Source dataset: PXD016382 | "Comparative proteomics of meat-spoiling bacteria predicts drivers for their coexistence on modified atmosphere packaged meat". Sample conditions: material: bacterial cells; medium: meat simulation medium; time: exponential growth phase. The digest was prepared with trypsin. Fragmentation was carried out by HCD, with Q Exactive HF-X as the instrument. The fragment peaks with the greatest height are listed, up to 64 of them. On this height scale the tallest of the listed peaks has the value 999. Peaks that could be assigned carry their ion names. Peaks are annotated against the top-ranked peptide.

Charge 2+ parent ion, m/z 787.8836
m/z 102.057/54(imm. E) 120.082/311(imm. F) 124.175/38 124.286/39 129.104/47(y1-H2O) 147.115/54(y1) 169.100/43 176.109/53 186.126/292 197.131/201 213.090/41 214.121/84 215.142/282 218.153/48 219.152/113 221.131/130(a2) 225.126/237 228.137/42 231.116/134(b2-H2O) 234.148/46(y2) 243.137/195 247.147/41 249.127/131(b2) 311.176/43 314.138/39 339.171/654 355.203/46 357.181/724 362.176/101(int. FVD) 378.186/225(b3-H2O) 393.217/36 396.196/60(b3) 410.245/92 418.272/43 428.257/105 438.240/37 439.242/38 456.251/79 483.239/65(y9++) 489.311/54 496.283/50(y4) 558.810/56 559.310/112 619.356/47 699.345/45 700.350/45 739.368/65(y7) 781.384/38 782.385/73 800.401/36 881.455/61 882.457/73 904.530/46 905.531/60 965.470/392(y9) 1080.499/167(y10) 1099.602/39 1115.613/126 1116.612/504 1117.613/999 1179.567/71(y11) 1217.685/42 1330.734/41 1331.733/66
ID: FTFVDPEGGEYVSK
Match confidence: 99%
Modifications: none
From protein: Cell division protein FtsA (ftsA, A0AAW9K7F0)
Protein positions: 226-239
Species: Carnobacterium maltaromaticum
Neutral mass: 1573.753 Da